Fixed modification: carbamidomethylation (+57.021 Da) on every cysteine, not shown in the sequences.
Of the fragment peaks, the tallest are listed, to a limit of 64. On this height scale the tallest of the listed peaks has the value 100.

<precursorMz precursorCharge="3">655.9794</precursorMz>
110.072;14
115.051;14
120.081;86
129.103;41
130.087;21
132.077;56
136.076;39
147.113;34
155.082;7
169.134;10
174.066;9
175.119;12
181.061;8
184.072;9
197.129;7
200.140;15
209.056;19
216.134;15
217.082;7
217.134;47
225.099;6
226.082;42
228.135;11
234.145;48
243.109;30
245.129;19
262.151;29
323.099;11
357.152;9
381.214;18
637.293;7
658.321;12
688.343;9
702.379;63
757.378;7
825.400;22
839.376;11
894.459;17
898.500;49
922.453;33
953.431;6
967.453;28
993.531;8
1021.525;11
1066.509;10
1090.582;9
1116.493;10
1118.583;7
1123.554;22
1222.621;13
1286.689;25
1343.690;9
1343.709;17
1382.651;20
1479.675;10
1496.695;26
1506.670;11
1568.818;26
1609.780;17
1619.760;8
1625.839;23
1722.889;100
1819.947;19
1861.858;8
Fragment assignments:
| m/z | ion |
|---|---|
| 147.11 | y1 +K |
| 234.15 | y2 +S |
| 381.21 | y3 +F |
| 658.32 | y5 +NY |
| 967.45 | y8 +PPD |
| 1123.55 | y9 +R |
| 1222.62 | y10 +V |
| 1382.65 | y11 +C |
| 1496.70 | y12 +N |
| 1609.78 | y13 +L |
| 243.11 | b2 +NQ |
| 357.15 | b3 +N |
| 129.10 | y1-H2O |
| 130.09 | y1-NH3 |
| 216.13 | y2-H2O |
| 1479.68 | y12-NH3 |
| 225.10 | b2-H2O |
| 226.08 | b2-NH3 |
| 120.08 | immonium F |
| 136.08 | immonium Y |
Candidate: NQNLNCVRPPDNYFSK
Match confidence: high
Mods: only the fixed ones
Formula: C84H128N26O27S
Calculated monoisotopic mass: 1964.9163 Da
Precursor mass error: +0.0 ppm
Bond coverage: 11 of 15
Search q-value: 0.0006
Order taken from the database: N1-Q2, P9-D11, N12-Y13

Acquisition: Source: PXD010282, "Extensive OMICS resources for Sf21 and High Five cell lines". The study's record names Spodoptera frugiperda and Trichoplusia ni. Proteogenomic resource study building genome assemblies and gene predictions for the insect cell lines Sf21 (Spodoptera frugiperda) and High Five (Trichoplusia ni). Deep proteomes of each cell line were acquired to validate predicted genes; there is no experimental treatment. Recorded for this sample: strain: Sf21; material: cells; extract: tryptic peptides, high pH reversed-phase prefractionated; method: MaxQuant Andromeda peak list, HCD FTMS. The digesting enzyme was trypsin. Fragments with a clear isotope pattern were recalculated as singly charged ions.